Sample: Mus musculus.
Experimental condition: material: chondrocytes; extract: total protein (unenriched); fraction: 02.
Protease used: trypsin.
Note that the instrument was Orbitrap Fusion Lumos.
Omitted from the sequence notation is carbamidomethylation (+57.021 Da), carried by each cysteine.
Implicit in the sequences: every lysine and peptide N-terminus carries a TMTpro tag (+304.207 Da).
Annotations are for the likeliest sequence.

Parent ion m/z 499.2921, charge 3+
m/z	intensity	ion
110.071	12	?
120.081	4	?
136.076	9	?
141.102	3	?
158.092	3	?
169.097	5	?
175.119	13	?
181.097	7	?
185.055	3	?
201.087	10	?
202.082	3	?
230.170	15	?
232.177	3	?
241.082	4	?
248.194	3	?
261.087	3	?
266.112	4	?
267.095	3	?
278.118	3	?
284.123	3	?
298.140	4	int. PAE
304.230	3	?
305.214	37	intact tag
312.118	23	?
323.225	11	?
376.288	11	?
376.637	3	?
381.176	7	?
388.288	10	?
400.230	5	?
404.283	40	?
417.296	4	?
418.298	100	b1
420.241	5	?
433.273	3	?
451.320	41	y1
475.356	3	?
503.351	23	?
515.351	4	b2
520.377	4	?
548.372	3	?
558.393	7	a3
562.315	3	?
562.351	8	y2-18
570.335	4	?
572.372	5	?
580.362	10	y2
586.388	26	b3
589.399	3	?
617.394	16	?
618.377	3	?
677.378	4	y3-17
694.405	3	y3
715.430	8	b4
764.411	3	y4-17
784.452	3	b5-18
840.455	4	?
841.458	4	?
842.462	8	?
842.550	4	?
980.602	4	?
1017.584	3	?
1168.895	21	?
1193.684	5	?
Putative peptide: LPAESNEK - firm, 99%
Theoretical neutral mass: 1494.8539 Da
Error: +0.4 ppm
Bonds covered: 7 of 7
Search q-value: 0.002
Protein match: Oxysterol-binding protein 1 (Osbp, Q3B7Z2)
Residues: 245-252
Protein's organism: Mus musculus
Residues whose order the peaks leave open: none